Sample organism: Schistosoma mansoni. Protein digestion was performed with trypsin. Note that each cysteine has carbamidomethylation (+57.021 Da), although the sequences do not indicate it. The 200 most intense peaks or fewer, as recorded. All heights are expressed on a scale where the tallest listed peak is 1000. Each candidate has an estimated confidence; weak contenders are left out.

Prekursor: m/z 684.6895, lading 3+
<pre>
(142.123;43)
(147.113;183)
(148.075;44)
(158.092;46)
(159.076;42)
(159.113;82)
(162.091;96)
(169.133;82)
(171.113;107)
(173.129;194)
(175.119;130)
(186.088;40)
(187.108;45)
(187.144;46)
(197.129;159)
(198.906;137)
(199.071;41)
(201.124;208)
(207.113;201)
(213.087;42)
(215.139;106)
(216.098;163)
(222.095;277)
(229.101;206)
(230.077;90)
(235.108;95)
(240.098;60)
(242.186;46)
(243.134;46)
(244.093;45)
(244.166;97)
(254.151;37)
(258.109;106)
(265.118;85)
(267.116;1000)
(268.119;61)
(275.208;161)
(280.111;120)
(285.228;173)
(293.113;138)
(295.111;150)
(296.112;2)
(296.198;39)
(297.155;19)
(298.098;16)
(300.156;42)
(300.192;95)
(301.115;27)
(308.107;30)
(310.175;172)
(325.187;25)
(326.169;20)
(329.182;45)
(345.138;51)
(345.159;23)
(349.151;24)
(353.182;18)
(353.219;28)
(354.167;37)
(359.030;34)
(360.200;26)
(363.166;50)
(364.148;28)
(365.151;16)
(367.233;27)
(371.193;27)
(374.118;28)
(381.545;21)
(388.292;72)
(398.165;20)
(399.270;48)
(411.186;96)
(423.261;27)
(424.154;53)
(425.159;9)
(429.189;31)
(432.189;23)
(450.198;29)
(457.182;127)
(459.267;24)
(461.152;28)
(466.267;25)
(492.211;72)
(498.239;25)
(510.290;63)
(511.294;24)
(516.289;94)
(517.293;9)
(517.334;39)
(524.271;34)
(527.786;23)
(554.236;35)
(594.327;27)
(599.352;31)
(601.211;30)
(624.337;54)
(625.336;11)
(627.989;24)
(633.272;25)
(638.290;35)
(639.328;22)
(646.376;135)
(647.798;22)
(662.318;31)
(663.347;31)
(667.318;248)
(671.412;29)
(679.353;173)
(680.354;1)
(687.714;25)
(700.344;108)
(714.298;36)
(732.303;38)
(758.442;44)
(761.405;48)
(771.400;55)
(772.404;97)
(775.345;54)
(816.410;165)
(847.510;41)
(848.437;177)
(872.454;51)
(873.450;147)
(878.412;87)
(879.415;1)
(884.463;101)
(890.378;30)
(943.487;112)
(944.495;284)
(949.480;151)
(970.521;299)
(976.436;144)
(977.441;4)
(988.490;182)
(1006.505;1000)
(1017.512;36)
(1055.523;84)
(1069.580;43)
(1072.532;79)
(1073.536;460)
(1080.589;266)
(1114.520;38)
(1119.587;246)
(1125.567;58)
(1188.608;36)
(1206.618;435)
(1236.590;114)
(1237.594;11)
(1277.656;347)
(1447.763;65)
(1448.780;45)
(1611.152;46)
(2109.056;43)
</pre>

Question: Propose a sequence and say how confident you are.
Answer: FSQEIGLASLGTSDEEIKK (prob. 0.99)

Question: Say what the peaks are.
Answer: 147.113 [y1], 275.208 [y2], 388.292 [y3], 517.334 [y4], 646.376 [y5], 761.405 [y6], 848.437 [y7], 949.480 [y8], 1006.505 [y9], 1119.587 [y10], 1206.618 [y11], 1277.656 [y12], 639.328 [y12 2+], 1447.763 [y14], 235.108 [b2], 363.166 [b3], 492.211 [b4], 662.318 [b6], 988.490 [y9-H2O], 1188.608 [y11-H2O], 345.159 [b3-H2O], 207.113 [a2], 300.156 [int. EIG], 329.182 [int. GLAS], 345.138 [int. SQE], 353.182 [int. QEI-H2O], 371.193 [int. QEI], 374.118 [int. DEE], 461.152 [int. SDEE]

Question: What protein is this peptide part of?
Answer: Tryptophan hydroxylase (TPH, O96370), residues 327 to 345.

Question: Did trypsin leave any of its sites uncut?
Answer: 1 missed, following K18.